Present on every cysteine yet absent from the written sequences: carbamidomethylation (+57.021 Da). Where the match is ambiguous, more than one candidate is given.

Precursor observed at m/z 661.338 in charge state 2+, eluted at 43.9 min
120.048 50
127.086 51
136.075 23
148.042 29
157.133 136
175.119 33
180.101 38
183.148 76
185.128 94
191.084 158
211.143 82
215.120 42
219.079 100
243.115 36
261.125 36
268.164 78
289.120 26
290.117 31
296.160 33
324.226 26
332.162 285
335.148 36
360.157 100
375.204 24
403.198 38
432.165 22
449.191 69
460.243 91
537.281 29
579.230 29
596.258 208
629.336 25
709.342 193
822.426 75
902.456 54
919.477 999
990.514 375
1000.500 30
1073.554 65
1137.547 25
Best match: IAM[Oxidation]APLLEYER
How sure: 0.90
Other contenders: none found
Modified residues: oxidation on M3 | Chemical formula: C59H96N14O18S | Calculated mass: 1320.6748 Da | Intensity explained: 84% | Backbone bonds with an ion: 7 of 10 | Protein: DNA repair endonuclease XPF (ERCC4, Q92889) | Protein positions: 10-20
Ion assignments: 175.119 -> y1, 596.258 -> y4, 709.342 -> y5, 822.426 -> y6, 919.477 -> y7, 460.243 -> y7²⁺, 990.514 -> y8, 1137.547 -> y9, 185.128 -> b2, 332.162 -> b3, 403.198 -> b4, 579.230 -> y4-NH3, 902.456 -> y7-NH3, 1073.554 -> y9-CH4SO, 268.164 -> b3-CH4SO, 1000.500 -> b9-H2O, 157.133 -> a2, 375.204 -> a4, 629.336 -> prec-CH4SO²⁺, 183.148 -> internal PL-CO, 191.084 -> internal AM[Oxidation]-CO, 211.143 -> internal PL, 219.079 -> internal AM[Oxidation], 324.226 -> internal PLL, 136.075 -> imm. Y

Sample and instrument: Species: Homo sapiens. enzyme=trypsin. For these spectra the fragmentation method was HCD.